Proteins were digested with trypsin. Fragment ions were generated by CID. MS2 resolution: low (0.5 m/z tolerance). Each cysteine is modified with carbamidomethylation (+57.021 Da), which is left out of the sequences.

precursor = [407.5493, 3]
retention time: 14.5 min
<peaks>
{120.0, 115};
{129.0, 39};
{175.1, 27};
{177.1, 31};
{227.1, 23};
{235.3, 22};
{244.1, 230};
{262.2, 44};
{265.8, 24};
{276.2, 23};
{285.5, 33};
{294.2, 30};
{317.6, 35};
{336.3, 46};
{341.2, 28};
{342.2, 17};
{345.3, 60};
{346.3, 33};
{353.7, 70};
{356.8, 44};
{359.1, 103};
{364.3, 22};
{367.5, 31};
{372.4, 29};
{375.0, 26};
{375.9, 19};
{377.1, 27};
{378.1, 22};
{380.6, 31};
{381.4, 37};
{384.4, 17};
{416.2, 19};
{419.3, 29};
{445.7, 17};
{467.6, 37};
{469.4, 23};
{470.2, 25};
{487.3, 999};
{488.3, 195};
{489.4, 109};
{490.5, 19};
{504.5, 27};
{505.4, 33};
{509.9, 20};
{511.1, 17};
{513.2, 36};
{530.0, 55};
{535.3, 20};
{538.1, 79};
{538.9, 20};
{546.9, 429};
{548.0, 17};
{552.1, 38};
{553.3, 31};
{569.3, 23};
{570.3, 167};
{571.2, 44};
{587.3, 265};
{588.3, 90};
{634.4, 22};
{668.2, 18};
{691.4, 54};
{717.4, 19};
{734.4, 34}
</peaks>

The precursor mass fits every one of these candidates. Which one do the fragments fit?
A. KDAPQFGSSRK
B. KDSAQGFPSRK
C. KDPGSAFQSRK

Selected: B, KDSAQGFPSRK. Matched b and y ions: 7 for A, 17 for B and 6 for C.

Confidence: confident, 99%
Annotation: 487.3 y4; 546.9 y10++; 587.3 b6; 244.1 b2; 488.3 y4 isotope; 570.3 b6-NH3; 120.0 imm F; 588.3 b6 isotope; 691.4 y6; 571.2 b6-NH3 isotope; 734.4 b7; 294.2 b6++; 227.1 b2-NH3; 634.4 y5